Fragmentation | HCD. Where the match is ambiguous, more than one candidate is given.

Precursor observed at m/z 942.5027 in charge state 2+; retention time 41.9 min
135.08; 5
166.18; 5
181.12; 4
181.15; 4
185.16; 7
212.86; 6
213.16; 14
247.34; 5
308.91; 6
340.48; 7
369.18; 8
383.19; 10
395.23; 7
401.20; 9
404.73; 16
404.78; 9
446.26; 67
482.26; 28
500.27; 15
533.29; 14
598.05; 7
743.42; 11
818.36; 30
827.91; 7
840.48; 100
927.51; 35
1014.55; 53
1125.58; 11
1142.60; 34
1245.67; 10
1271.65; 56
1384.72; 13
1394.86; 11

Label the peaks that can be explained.
185.16 = a2; 213.16 = b2; 369.18 = SSPP internal; 401.20 = LEGT internal; 446.26 = y4; 482.26 = b5-H2O; 500.27 = b5; 533.29 = y5; 743.42 = y7; 827.91 = y16-NH3++; 840.48 = y8; 927.51 = y9; 1014.55 = y10; 1125.58 = y11-NH3; 1142.60 = y11; 1271.65 = y12; 1384.72 = y13

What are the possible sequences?
VLEGTIEQSSPPLSPTTK
Reliability: secure, 99%

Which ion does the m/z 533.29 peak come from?
The peak at m/z 533.29 is y5: the last 5 residues (SPTTK), charge 1+.

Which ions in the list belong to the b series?
b2 and b5.